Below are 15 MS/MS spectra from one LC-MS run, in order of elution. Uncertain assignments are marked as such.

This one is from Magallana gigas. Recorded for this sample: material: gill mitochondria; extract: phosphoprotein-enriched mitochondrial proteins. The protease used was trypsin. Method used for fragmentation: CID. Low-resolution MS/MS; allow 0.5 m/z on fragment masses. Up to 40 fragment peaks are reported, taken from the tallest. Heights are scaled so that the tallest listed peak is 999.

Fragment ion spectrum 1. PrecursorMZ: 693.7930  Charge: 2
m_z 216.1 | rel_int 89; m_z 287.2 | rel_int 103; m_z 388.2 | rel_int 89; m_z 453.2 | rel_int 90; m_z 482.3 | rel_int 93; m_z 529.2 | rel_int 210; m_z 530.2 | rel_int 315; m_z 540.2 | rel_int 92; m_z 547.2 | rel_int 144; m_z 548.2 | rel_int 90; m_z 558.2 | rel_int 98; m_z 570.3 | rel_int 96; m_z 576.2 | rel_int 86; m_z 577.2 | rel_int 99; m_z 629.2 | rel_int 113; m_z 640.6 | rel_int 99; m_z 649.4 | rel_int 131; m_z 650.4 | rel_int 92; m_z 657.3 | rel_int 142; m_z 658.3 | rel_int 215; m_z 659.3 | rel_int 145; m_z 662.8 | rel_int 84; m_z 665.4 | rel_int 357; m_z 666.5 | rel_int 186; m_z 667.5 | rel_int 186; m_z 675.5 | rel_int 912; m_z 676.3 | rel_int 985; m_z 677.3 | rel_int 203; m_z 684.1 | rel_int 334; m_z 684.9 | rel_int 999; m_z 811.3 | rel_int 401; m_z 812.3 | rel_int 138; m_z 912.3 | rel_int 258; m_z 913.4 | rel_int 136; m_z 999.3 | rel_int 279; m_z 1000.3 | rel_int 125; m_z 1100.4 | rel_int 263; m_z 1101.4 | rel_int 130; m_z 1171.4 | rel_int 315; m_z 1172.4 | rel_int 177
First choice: SQATSTNN(+0.98)EYDR, 0.50; else SQATSTN(+0.98)NEYDR, 0.45
The site of the modification is ambiguous.
Matched peaks (best match):
ion	m/z
precursor-18^2+	684.9
y6	811.3
y10	1171.4
y8	999.3
y9	1100.4
y7	912.3
y10 M+1	1172.4
y6 M+1	812.3
y7 M+1	913.4
y9 M+1	1101.4
y8 M+1	1000.3
b3	287.2
b6-18	558.2
y3	453.2
b2	216.1
b4	388.2
b6	576.2

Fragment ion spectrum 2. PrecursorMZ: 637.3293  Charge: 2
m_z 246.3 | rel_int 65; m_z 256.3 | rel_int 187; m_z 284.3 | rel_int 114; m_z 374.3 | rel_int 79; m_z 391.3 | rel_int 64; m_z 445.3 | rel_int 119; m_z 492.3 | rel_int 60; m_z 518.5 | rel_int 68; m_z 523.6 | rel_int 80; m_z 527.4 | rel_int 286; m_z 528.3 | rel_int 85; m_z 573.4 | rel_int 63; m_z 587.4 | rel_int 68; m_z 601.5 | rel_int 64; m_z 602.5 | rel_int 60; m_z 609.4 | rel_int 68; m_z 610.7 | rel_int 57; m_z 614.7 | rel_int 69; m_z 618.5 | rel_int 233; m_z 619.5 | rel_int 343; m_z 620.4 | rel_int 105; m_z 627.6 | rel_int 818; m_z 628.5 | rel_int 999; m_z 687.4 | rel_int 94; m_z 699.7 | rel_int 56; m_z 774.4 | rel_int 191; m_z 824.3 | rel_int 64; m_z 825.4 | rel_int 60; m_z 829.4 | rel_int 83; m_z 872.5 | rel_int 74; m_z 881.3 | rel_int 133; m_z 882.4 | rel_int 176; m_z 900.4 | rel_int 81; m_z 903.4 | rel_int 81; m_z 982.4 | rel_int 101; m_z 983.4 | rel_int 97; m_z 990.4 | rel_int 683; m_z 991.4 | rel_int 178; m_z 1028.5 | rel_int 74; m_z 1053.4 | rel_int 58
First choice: (+57.02)-ILSESNQAQAR, 0.70
Matched peaks:
ion	m/z
precursor-18^2+	628.5
y9	990.4
y7	774.4
a2	256.3
y9 M+1	991.4
b8-18	882.4
y4	445.3
b2	284.3
y6	687.4
b7	829.4
y8	903.4
b8	900.4
y3	374.3
a8	872.5
b9	1028.5
b5	587.4
y2	246.3
y5	573.4

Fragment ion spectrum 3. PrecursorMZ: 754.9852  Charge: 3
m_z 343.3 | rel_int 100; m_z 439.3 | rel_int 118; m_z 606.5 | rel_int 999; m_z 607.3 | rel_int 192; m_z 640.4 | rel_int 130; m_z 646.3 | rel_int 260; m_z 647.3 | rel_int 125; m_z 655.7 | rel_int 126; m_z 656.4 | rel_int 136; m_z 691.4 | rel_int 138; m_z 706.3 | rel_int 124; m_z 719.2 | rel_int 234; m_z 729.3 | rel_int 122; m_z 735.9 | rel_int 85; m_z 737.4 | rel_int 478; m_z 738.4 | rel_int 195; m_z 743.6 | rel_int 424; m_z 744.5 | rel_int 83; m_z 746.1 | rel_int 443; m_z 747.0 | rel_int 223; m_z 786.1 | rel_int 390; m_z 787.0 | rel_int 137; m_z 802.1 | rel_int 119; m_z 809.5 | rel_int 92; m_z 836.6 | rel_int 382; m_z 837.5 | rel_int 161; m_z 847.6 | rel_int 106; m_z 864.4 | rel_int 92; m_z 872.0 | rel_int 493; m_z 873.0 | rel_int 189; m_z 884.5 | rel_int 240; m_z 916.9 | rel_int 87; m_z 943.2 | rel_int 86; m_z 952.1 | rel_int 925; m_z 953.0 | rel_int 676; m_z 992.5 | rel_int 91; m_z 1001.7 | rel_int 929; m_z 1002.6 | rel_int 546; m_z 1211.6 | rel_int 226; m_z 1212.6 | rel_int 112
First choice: C(+57.02)TVC(+57.02)ATGMYDKESNPEC(+57.02)IK, 0.99
Modified residues: carbamidomethylation on C1, carbamidomethylation on C4 and carbamidomethylation on C17
Backbone bonds with an ion: 7 of 18
Order not shown by the fragments: C1-T2, G7-E12, S13-N14, P15-K19
Matched peaks:
ion	m/z
y17^2+	1001.7
y16^2+	952.1
y15^2+	872.0
b13-18^2+	743.6
y13^2+	786.1
y14^2+	836.6
y5	646.3
y5 M+1	647.3
y7	847.6
b3-18	343.3
b14^2+	809.5
y17-18^2+	992.5

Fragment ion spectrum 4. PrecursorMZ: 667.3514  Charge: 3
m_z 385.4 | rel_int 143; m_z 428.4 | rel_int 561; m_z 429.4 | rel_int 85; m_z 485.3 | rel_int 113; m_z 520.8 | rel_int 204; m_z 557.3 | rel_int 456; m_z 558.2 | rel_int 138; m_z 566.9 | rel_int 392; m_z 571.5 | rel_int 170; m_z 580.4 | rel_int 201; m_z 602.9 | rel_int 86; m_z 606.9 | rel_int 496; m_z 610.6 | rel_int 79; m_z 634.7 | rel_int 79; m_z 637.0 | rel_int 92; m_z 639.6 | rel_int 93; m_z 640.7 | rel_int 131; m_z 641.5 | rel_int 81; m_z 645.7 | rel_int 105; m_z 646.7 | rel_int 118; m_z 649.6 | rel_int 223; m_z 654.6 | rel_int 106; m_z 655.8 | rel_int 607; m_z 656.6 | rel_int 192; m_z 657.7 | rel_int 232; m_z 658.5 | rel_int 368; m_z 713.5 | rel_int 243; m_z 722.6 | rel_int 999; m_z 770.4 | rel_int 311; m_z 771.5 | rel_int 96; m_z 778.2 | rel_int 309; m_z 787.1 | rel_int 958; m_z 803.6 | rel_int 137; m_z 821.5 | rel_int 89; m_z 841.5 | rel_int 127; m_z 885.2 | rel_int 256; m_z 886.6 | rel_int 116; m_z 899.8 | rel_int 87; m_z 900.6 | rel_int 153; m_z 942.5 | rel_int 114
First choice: unassigned

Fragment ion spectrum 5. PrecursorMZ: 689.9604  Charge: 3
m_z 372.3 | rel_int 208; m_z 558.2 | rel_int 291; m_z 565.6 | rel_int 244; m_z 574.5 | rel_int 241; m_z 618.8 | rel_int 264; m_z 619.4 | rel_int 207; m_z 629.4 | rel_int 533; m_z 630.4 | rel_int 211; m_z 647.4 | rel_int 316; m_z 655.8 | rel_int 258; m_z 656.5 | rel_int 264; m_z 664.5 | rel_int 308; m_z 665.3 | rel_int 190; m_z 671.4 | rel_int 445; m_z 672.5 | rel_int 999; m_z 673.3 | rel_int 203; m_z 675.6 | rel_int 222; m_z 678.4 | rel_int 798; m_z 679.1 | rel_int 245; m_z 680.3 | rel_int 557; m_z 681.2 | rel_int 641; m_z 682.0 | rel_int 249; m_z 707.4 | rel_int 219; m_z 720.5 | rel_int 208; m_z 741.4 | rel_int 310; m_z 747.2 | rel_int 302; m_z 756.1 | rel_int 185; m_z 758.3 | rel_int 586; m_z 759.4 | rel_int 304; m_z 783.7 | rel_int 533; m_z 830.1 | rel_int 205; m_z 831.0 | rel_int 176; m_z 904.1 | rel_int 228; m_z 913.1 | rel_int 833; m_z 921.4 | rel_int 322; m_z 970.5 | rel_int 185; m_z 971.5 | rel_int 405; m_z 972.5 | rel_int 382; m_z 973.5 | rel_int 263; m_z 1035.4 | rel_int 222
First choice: (+57.02)-NEDKYPTQNYEAWSEH, 0.25; else NED(+57.02)KYPTQNYEAWSEH, 0.25; else NEDK(+57.02)YPTQNYEAWSEH, 0.20
The site of the modification is ambiguous.
Matched peaks (best match):
ion	m/z
y11^2+	681.2
y6	758.3
y5	629.4
y7	921.4
y6 M+1	759.4
y4	558.2
b10^2+	655.8
b9^2+	574.5
y8	1035.4
b5	707.4
y5 M+1	630.4
b11^2+	720.5
y3	372.3
b12^2+	756.1

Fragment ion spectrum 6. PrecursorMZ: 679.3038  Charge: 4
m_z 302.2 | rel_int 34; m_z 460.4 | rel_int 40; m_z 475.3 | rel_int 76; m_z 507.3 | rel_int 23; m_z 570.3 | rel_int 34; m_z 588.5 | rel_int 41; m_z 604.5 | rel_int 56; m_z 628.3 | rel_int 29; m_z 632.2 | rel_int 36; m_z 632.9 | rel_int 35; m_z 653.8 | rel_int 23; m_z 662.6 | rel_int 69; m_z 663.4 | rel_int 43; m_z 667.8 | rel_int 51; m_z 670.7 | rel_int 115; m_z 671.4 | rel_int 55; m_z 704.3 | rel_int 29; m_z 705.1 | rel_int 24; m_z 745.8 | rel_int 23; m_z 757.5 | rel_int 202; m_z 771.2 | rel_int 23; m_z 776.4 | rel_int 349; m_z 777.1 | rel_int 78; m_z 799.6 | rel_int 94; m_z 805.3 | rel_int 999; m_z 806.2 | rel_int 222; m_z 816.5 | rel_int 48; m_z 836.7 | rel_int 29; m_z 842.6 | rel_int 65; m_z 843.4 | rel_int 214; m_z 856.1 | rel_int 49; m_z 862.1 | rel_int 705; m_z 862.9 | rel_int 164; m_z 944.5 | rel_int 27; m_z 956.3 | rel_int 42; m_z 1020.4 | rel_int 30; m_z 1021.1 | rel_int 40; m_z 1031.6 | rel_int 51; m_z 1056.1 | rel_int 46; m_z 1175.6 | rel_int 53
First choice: MGISGPE(+14.02)GHEMC(+57.02)RPEEVEAEATQR, 0.15; else MGISGPEGHE(+14.02)MC(+57.02)RPEEVEAEATQR, 0.15; else MGISGPEGHEMC(+57.02)RPE(+14.02)EVEAEATQR, 0.15; else MGISGPEGHEMC(+57.02)RPEE(+14.02)VEAEATQR, 0.15
The site of the modification is ambiguous.
Matched peaks (best match):
ion	m/z
y21^3+	805.3
y23^3+	862.1
y20^3+	776.4
y19^3+	757.5
y4	475.3
b19^2+	1056.1
b3	302.2
b18^2+	1020.4

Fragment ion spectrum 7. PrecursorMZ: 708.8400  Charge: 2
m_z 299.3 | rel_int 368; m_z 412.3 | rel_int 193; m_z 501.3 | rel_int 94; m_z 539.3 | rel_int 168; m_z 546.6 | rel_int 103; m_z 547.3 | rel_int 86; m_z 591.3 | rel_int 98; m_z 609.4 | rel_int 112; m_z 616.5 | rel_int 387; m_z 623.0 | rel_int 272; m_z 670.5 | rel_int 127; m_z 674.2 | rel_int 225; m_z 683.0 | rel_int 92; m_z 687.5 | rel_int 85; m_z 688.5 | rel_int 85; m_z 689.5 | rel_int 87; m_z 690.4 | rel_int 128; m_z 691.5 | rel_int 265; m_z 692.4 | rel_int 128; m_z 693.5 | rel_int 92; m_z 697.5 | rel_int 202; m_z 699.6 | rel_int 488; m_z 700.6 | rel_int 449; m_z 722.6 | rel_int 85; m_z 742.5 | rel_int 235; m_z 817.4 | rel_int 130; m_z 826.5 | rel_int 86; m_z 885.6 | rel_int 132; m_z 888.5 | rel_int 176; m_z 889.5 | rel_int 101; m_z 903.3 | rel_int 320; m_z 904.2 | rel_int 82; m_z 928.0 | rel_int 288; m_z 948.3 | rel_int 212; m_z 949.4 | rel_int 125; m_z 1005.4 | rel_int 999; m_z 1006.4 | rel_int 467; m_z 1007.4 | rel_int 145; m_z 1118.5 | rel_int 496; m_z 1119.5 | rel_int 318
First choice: unassigned

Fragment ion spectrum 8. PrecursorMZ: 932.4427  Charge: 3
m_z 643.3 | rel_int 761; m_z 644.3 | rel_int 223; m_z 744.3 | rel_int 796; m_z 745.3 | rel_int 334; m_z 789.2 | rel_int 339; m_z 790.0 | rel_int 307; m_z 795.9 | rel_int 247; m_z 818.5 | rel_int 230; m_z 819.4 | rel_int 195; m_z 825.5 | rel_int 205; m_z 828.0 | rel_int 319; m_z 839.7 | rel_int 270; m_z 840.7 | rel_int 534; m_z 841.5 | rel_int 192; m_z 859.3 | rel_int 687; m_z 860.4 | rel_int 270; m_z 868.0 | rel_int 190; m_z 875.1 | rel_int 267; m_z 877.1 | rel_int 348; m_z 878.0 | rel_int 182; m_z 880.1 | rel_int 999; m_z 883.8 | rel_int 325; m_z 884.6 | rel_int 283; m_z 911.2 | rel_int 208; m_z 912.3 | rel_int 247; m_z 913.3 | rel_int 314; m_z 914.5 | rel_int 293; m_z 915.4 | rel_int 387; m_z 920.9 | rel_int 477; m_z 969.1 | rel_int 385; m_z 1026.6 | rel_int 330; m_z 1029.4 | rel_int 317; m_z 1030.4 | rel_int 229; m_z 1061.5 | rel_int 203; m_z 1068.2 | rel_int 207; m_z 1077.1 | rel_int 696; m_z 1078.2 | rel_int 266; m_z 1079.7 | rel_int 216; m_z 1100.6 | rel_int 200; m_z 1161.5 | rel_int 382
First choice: IPYC(+71.04)NVHYPTTSFTAVADTPENQR, 0.35
Matched peaks:
ion	m/z
y6	744.3
y5	643.3
b19^2+	1077.1
y7	859.3
b17^2+	969.1
y6 M+1	745.3
b18^2+	1026.6
b15^2+	883.8
y9	1029.4
y7 M+1	860.4
b15-18^2+	875.1
y8-18	912.3
y9 M+1	1030.4
y5 M+1	644.3
b8	1061.5
y10	1100.6
y16^2+	868.0

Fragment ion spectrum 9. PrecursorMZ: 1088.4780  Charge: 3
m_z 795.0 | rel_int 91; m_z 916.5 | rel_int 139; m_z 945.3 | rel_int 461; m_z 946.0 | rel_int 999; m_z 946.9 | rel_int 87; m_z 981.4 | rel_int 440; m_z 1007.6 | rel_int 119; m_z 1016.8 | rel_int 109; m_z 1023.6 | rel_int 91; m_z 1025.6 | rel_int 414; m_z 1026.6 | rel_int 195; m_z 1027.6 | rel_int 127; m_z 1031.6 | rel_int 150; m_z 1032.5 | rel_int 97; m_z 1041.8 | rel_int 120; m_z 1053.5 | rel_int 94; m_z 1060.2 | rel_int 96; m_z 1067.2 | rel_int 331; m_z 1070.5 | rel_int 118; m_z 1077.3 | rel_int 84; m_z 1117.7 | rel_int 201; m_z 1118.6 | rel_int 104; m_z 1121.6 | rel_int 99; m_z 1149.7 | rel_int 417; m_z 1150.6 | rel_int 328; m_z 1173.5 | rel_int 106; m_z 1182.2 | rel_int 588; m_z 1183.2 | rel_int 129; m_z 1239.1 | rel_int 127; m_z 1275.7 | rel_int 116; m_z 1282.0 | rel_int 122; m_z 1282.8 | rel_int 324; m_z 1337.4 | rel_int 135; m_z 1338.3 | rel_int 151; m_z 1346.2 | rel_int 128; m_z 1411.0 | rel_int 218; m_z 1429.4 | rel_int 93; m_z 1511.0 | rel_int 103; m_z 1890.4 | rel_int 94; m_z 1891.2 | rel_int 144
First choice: EIAEEQSIETATEENSEEMQQTEEHVNK at M+1, 0.85
Modified residues: none
Backbone bonds with an ion: 11 of 27
Order not shown by the fragments: E1-I2, A3-E4, S7-I8, T12-E13, E14-N15, S16-E17, E18-K28
Matched peaks:
ion	m/z
b17^2+	946.0
y20^2+	1182.2
y18^2+	1067.2
y24^2+	1411.0
y19^2+	1117.7
y17^2+	1031.6
y15^2+	916.5
y23^2+	1346.2
y22^2+	1282.0
y26^3+	1007.6
y26^2+	1511.0
y13^2+	795.0

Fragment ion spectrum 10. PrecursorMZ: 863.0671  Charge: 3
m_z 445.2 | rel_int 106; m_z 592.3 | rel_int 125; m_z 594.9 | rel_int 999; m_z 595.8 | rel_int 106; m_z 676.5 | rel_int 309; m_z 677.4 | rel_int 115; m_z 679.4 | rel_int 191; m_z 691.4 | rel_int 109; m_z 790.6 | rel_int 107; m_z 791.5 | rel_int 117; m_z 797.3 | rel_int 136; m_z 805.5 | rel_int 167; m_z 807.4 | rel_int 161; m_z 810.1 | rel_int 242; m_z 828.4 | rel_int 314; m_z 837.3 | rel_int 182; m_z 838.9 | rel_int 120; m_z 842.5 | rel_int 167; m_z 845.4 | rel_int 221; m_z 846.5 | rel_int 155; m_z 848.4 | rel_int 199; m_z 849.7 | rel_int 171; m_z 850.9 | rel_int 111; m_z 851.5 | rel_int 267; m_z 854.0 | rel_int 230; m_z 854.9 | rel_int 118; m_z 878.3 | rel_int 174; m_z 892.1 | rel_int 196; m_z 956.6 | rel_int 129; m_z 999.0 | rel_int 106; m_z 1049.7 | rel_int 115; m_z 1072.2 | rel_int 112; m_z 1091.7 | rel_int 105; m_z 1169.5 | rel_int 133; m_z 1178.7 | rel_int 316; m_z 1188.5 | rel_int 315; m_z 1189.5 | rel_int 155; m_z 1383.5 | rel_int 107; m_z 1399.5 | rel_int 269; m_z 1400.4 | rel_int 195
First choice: VNSDNFQSN(+0.98)GATYPGGVAQSFGGVGR, 0.70
Matched peaks:
ion	m/z
y13^2+	594.9
b24^2+	1178.7
y13	1188.5
y14^2+	676.5
b13	1399.5
y18^2+	848.4
y19^2+ or b8	892.1
b13 M+1	1400.4
y7	679.4
y9	878.3
y8	807.4
y13 M+1	1189.5
b24-18^2+	1169.5
y6	592.3
b21^2+	1072.2
b13-18^2+	691.4
y17^2+	790.6
y5	445.2
y12 or b22-18^2+	1091.7

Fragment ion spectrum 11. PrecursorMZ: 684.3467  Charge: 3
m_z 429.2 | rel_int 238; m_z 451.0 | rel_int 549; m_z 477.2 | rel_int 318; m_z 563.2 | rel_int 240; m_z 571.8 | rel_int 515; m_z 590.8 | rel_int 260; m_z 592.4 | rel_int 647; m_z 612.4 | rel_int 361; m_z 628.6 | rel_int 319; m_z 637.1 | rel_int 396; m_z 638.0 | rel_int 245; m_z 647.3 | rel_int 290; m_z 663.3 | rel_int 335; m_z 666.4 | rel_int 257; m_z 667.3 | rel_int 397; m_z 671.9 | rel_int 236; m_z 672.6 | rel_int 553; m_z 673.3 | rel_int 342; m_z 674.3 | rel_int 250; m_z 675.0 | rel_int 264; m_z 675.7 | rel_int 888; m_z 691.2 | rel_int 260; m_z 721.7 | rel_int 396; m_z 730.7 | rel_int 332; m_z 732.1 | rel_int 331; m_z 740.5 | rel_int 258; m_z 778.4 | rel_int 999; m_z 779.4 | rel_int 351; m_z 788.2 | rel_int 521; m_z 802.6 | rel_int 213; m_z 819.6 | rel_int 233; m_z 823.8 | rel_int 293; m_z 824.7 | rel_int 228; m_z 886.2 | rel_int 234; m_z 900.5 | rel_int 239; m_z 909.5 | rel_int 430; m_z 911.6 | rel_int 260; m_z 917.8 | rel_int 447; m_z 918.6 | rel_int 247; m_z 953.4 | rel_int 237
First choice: KTSTVGEIVNLMSVDC(+71.04)QR, 0.40
Matched peaks:
ion	m/z
y6	778.4
y4	592.4
b15^2+	788.2
b11^2+	571.8
y7	909.5
y6 M+1	779.4
b14^2+	730.7
y3	477.2
y11^2+	675.0
y5	691.2
y16^2+	911.6

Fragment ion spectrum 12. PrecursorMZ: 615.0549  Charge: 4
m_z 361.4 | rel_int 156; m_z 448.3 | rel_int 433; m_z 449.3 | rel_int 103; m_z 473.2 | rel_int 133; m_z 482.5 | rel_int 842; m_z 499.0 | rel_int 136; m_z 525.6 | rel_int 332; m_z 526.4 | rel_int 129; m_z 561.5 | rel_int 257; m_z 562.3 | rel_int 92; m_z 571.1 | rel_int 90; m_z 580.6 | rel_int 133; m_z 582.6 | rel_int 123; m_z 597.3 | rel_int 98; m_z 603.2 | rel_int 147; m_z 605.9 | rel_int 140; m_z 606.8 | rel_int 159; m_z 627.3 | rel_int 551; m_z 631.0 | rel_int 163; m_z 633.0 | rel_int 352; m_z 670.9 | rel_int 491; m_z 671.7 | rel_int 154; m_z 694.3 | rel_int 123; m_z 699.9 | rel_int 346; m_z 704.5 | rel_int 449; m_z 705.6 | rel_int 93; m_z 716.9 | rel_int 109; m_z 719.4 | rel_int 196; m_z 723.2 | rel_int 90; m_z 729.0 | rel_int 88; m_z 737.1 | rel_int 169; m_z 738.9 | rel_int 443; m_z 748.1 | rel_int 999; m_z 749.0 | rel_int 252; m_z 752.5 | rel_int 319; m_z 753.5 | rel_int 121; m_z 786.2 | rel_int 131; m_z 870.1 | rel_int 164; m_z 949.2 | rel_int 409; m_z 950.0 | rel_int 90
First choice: unassigned

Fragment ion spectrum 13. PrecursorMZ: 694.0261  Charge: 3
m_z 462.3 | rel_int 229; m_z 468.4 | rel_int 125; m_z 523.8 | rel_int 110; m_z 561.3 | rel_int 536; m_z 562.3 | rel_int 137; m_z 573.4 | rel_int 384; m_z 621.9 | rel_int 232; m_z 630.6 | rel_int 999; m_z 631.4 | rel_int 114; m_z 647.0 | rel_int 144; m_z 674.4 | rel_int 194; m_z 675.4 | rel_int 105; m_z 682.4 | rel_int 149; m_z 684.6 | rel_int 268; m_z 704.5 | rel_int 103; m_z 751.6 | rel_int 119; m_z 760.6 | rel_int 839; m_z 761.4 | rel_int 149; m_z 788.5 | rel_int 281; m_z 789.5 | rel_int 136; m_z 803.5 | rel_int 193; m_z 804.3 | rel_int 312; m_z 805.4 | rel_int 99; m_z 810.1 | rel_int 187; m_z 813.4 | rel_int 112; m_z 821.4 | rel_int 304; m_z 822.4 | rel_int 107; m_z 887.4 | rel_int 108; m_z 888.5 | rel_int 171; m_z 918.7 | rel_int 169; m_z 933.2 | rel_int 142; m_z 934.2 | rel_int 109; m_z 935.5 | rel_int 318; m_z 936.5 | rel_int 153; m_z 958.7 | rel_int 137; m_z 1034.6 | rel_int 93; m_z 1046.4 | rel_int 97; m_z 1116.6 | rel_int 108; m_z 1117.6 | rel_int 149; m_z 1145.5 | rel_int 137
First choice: TLEDNTFPQVFNIVN(+0.98)TVK, 0.95
Modified residues: deamidation on N15
Backbone bonds with an ion: 7 of 17
Order not shown by the fragments: T1-F7, P8-Q9, N15-K18
Matched peaks:
ion	m/z
y11^2+	630.6
b13^2+	760.6
y5	561.3
b10^2+	573.4
y8	935.5
b7-17	804.3
b7	821.4
y7	788.5
y4	462.3
y6	674.4
b14^2+	810.1
y8 M+1	936.5
b11^2+	647.0
y5 M+1	562.3
b10	1145.5
b17-18^2+	958.7
y7 M+1	789.5
y8^2+	468.4
b9^2+	523.8
b7 M+1	822.4
y6 M+1	675.4
b7-17 M+1	805.4
b9	1046.4
y9	1034.6

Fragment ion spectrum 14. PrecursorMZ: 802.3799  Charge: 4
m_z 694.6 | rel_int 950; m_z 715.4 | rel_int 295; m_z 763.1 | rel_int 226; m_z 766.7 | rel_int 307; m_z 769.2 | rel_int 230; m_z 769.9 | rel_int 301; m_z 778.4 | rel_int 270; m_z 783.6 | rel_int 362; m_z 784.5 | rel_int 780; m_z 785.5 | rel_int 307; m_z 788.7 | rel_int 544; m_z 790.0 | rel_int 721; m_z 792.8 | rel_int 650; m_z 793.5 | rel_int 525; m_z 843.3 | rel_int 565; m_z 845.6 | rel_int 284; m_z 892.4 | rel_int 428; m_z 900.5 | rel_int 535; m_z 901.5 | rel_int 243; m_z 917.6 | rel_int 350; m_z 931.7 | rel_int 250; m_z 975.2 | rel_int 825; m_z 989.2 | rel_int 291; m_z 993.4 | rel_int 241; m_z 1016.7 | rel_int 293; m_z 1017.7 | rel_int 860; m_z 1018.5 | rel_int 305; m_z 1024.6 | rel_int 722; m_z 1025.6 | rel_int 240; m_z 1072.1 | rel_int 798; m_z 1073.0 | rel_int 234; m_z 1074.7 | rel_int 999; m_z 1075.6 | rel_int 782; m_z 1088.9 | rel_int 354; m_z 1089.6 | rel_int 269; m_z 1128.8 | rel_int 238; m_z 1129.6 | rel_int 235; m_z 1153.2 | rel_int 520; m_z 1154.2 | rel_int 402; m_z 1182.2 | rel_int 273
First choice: VHISEASLSFLNKEDYDVEEGPDVQDNR at M+1, 0.90
Modified residues: none
Backbone bonds with an ion: 6 of 27
Order not shown by the fragments: V1-E14, D15-Y16, P22-R28
Matched peaks:
ion	m/z
b17^2+	975.2
b18^2+	1024.6
y7	843.3
y8	900.5
b16^2+	917.6
b21^2+	1182.2
b14^2+	778.4
y8 M+1	901.5

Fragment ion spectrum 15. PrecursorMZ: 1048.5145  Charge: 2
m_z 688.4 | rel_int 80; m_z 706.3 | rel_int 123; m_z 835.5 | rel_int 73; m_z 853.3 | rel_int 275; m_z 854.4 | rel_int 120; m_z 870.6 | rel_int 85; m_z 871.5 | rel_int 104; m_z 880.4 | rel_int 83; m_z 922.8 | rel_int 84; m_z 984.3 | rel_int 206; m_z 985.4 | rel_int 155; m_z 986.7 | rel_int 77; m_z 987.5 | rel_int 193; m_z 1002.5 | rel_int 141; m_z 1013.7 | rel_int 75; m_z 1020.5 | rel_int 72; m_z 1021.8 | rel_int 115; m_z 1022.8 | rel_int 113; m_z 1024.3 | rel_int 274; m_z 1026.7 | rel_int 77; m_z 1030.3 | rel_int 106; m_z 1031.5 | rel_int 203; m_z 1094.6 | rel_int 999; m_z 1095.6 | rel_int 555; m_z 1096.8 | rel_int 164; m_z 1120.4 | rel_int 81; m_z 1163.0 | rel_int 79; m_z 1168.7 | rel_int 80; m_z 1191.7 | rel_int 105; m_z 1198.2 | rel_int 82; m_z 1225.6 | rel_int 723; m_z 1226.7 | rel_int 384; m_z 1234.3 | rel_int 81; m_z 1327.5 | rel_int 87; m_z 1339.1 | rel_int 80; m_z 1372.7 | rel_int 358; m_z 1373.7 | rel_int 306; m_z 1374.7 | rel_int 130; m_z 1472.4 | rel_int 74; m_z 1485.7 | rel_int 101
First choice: SFTC(+71.04)TLFMPFEIFNSIK, 0.35
Matched peaks:
ion	m/z
y9	1094.6
y10	1225.6
y9 M+1	1095.6
y10 M+1	1226.7
y11	1372.7
y11 M+1	1373.7
b7-18	853.3
b8	1002.5
b6-18	706.3
b7-18 M+1	854.4
b7	871.5
y12	1485.7